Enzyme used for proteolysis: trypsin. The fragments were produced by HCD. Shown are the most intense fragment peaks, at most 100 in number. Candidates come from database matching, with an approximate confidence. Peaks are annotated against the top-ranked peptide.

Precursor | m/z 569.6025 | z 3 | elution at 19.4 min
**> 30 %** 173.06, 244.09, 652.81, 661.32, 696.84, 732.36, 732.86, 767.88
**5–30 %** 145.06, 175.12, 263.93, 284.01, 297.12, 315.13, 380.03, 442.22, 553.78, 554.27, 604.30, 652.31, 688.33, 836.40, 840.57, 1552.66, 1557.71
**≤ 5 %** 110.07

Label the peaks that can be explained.
* 175.12 = y1
* 652.31 = y6
* 836.40 = y8
* 553.78 = y10++
* 604.30 = y11++
* 661.32 = y12++
* 696.84 = y13++
* 732.36 = y14++
* 767.88 = y15++
* 173.06 = b1
* 244.09 = b2
* 315.13 = b3
* 652.81 = y12-NH3++
* 688.33 = y13-NH3++
* 297.12 = b3-H2O
* 145.06 = a1
* 110.07 = imm H
* 732.86 = y14++ iso1

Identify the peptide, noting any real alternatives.
[Carbamyl]-EAAANTNRPSPGGHER
Conf.: 0.99
Alternative assignments: none in contention

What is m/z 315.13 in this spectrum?
The peak at m/z 315.13 is assigned to b3, which represents the first 3 residues (EAA), charge 1+.

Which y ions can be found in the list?
y1, y6, y8, y10, y11, y12, y13, y14 and y15.